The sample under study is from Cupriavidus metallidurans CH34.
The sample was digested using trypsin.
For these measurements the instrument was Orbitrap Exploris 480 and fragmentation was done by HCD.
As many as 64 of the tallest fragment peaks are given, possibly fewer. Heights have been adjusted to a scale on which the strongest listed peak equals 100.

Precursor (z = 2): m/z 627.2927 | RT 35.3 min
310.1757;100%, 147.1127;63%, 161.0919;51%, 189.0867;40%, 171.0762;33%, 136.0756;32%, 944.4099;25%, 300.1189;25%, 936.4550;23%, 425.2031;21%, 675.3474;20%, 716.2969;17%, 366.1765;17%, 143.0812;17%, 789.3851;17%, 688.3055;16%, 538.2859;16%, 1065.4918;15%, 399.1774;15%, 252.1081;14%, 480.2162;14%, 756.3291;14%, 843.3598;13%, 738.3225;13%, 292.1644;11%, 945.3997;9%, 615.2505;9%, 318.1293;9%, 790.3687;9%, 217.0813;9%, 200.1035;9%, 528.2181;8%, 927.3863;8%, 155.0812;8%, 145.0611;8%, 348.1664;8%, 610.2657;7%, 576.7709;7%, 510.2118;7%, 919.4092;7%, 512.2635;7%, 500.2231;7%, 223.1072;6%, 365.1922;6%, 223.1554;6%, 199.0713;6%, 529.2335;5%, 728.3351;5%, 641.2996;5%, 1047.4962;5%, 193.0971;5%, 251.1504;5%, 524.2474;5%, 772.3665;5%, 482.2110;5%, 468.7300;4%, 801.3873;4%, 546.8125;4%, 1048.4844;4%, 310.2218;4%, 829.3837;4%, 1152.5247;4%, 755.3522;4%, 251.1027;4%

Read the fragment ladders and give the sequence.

Precursor (2+) at m/z 627.2927: neutral mass 1252.571 Da.

y series read C-terminus first; origin at water plus a proton (19.018):
y1 147.1127: +128.0949 = K
y2 310.1757: +163.0630 = Y
y3 425.2031: +115.0274 = D
y4 538.2859: +113.0828 = L/I
y5 675.3474: +137.0615 = H
y6 789.3851: +114.0377 = N
y7 936.4550: +147.0699 = F
y8 1065.4918: +129.0368 = E
y9 1152.5247: +87.0329 = S
How far from the last y ion to MH+? 101.05 = T

b series read N-terminus first; origin at a proton (1.007):
b2 189.0867: +188.0794 = possibly G + M, or S + T
b3 318.1293: +129.0426 = E
b? 716.2969: +398.1676 = an unresolved gap
b? 829.3837: +113.0868 = L/I
b? 944.4099: +115.0262 = D
Subtract the last b ion from the whole peptide (MH+, less water): 291.16 = possibly K + Y

It matches TSEFNHIDYK, which is 1252.572 Da by calculation. Note that the steps do not separate L from I.

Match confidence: secure
Assignments: 310.1757 y_2; 147.1127 y_1; 161.0919 a_2; 189.0867 b_2; 171.0762 b_2-H2O; 136.0756 Imm-Y; 944.4099 b_8; 300.1189 b_3-H2O; 936.4550 y_7; 425.2031 y_3; 675.3474 y_5; 716.2969 b_6; 366.1765 internal HID; 789.3851 y_6; 688.3055 a_6; 538.2859 y_4; 1065.4918 y_8; 399.1774 internal FNH; 252.1081 internal NH; 480.2162 internal NHID; 292.1644 y_2-H2O; 318.1293 b_3; 217.0813 internal SE; 528.2181 internal EFNH; 927.3863 b_8-NH3; 576.7709 y_9++; 512.2635 internal FNHI; 365.1922 internal NHI; 223.1554 internal HI-CO; 199.0713 internal SE-H2O; 1047.4962 y_8-H2O; 251.1504 internal HI; 524.2474 y_8-H2O++; 772.3665 y_6-NH3; 468.7300 y_7++; 801.3873 a_7; 829.3837 b_7; 1152.5247 y_9